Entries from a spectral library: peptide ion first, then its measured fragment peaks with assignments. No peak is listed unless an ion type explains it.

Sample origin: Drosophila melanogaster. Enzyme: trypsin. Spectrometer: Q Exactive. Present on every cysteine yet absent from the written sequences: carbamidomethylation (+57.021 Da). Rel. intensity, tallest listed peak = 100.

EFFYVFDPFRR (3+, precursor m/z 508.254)
[575.340:100.0] <y_4>
[120.081:75.2] <Imm-F>
[936.501:40.7] <y_7>
[1099.562:31.9] <y_8>
[136.076:26.5] <Imm-Y>
[249.124:12.5] <a_2>
[175.119:11.1] <y_1>
[419.230:9.2] <y_6 2+>
[283.143:7.0] <int. FY-CO>
[623.825:6.3] <y_9 2+>
[558.310:3.7] <y_4-NH3>
[259.107:3.0] <b_2-H2O>
[311.138:2.9] <int. FY>
[461.255:2.1] <y_3-NH3>
ID confidence: 99%

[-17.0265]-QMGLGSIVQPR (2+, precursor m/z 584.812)
[756.436:100.0] <y_7>
[499.300:44.4] <y_4>
[272.172:43.4] <y_2>
[699.413:24.3] <y_6>
[385.192:23.9] <a_4>
[175.119:23.1] <y_1>
[470.206:20.4] <b_5>
[612.378:20.3] <y_5>
[400.229:16.6] <y_3>
[539.228:15.4] <b_6-H2O>
[413.186:5.9] <b_4>
[738.432:4.8] <y_7-H2O>
[652.315:4.3] <b_7-H2O>
[255.146:4.2] <y_2-NH3>
[158.093:4.1] <y_1-NH3>
[228.136:3.9] <int. VQ>
[243.079:3.0] <b_2>
[201.123:2.9] <int. SI>
[173.129:2.2] <int. SI-CO>
ID confidence: 99%

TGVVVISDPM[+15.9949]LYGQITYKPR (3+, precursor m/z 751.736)
[1482.769:100.0] <y_12>
[258.145:34.2] <b_3>
[1797.917:32.4] <y_15>
[1418.770:32.2] <y_12-CH4SO>
[1684.830:25.4] <y_14>
[962.542:19.1] <y_8>
[357.213:17.5] <b_4>
[1125.608:15.7] <y_9>
[1733.929:13.7] <y_15-CH4SO>
[272.172:13.0] <y_2>
[159.077:9.4] <b_2>
[998.542:9.2] <y_17 2+>
[664.380:9.1] <y_5>
[948.999:8.8] <y_16 2+>
[1620.829:8.5] <y_14-CH4SO>
[171.150:8.5] <int. VV-CO>
[1597.786:8.4] <y_13>
[456.281:7.1] <b_5>
[245.096:7.0] <int. PM[+15.9949]>
[199.144:6.7] <int. VV>
[329.218:6.1] <a_4>
[400.266:5.6] <y_3>
[1238.704:5.3] <y_10>
[136.076:5.1] <Imm-Y>
[175.119:5.0] <y_1>
[777.458:4.0] <y_6>
[201.123:3.6] <int. IS>
[358.178:3.5] <int. PM[+15.9949]L>
[563.322:3.4] <y_4>
[966.537:3.4] <y_17-CH4SO 2+>
[339.203:3.4] <b_4-H2O>
[185.164:3.2] <int. VI-CO>
[905.516:2.7] <y_7>
[213.159:2.5] <int. VI>
[428.288:2.5] <a_5>
[230.149:2.1] <a_3>
[240.135:2.0] <b_3-H2O>
ID confidence: 99%